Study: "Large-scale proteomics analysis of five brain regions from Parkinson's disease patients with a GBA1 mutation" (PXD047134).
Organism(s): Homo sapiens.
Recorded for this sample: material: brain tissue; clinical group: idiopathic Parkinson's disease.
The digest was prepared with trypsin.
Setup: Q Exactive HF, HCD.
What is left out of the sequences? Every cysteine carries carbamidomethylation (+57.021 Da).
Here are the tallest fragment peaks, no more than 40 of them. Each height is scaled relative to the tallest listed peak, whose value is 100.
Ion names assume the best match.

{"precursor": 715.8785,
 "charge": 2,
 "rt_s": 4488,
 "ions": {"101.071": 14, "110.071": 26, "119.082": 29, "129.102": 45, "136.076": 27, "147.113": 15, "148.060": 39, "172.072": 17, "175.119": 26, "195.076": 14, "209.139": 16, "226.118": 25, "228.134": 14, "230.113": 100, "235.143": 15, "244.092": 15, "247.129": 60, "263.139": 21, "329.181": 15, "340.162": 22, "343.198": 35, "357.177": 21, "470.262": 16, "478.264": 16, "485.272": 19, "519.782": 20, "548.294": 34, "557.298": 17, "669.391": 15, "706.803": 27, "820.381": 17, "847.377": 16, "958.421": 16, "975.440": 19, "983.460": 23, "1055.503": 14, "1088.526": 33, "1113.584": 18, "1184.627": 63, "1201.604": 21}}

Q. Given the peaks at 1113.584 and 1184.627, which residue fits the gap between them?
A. Gap: 71.043 | Match: alanine (A) | Residue mass: 71.037

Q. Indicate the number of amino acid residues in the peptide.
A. Its length is 15 residues.

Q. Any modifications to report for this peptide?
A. Negative.

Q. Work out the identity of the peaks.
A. 148.060 is y1 | 247.129 is y2 | 329.181 is b3 | 485.272 is b5 | 669.391 is b7 | 478.264 is b10^2 | 1113.584 is b12 | 557.298 is b12^2 | 1184.627 is b13 | 357.177 is y4-H2O | 519.782 is b11-H2O^2 | 548.294 is b12-H2O^2 | 228.134 is int. GVA | 230.113 is int. ATG

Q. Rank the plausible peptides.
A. KAEGVALTNATGAVE
Probability: 0.99
Other candidates: none found

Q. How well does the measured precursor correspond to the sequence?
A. Referenced to the computed m/z of 715.8779, the error is +0.8 ppm.

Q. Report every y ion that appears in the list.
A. y1 and y2.

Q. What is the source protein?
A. Protein kinase C and casein kinase substrate in neurons protein 1 (PACSIN1, Q9BY11), residues 322 to 336.